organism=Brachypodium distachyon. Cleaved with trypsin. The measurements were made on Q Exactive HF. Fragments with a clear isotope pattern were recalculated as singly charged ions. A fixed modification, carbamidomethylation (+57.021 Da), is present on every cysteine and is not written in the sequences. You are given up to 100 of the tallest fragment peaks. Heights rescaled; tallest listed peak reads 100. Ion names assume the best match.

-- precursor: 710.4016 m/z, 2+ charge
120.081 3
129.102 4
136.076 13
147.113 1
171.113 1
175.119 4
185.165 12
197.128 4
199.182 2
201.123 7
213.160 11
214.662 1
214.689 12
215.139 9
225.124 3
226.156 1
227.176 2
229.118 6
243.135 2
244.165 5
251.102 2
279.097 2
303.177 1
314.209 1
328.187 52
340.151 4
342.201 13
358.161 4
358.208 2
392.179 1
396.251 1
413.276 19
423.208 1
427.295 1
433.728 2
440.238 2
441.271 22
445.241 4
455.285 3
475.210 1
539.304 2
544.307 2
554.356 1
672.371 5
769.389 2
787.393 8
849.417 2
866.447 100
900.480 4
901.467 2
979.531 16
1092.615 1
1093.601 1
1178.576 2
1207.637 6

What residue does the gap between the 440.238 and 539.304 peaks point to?
Here the gap is 99.066, a match for valine (V) with its residue mass of 99.068.

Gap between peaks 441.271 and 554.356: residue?
The separation is 113.085, consistent with leucine or isoleucine (L/I) at residue mass 113.084.

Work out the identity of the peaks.
y1 +R at 175.119; y2 +Q at 303.177; y3 +H at 440.238; y4 +V at 539.304; y6 +TE at 769.389; y7 +P at 866.447; y7++ at 433.728; y8 +I at 979.531; y9 +I at 1092.615; y10 +D at 1207.637; b2 +VL at 213.160; b3 +D at 328.187; b4 +I at 441.271; b5 +I at 554.356; y3-NH3 at 423.208; y7-NH3 at 849.417; a2 at 185.165; a4 at 413.276; II-CO internal at 199.182; LD-CO internal at 201.123; II internal at 227.176; LD internal at 229.118; LDI internal at 342.201; LDII internal at 455.285

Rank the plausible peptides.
{"VLDIIPTEVHQR": "99%"}

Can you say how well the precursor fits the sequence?
A theoretical m/z of 710.4014 puts the error at +0.3 ppm.